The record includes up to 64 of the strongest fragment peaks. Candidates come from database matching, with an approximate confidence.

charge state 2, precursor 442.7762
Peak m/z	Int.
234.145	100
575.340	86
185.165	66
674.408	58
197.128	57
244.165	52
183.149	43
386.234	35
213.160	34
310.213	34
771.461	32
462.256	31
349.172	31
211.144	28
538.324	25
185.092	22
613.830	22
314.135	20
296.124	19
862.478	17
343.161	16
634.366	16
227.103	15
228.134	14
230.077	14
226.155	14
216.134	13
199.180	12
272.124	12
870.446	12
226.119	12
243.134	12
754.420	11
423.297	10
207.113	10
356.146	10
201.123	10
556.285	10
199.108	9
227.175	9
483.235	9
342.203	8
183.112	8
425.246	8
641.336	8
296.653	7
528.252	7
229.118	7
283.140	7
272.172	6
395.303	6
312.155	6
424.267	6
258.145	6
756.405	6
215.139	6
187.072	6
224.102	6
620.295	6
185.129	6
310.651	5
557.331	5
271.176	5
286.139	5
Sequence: LPVLLDSK
Estimated probability: 0.99
Monoisotopic mass: 883.5379 Da; Precursor mass error: -0.0 ppm; Bonds covered: 6 of 7; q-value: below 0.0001; Organism: Chlorobaculum tepidum; Precursor neutral mass: 883.538 Da; Stretches of unproven order: S7-K8
Peak annotations: y2 234.145 | y3 349.172 | y4 462.256 | y5 575.340 | y6 674.408 | y7 771.461 | y7^2 386.234 | b2 211.144 | b3 310.213 | b4 423.297 | y2-H2O 216.134 | y5-H2O 557.331 | a2 183.149 | a4 395.303 | int(VL-CO) 185.165 | int(PV) 197.128 | int(LL-CO) 199.180 | int(LD-CO) 201.123 | int(VL) 213.160 | int(LL) 227.175 | int(LD) 229.118 | int(LLD) 342.203 | int(PVLLD) 538.324

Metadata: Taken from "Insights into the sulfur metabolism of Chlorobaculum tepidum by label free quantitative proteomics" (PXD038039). Sample from Chlorobaculum tepidum TLS. Digest: trypsin. Fragmentation by HCD.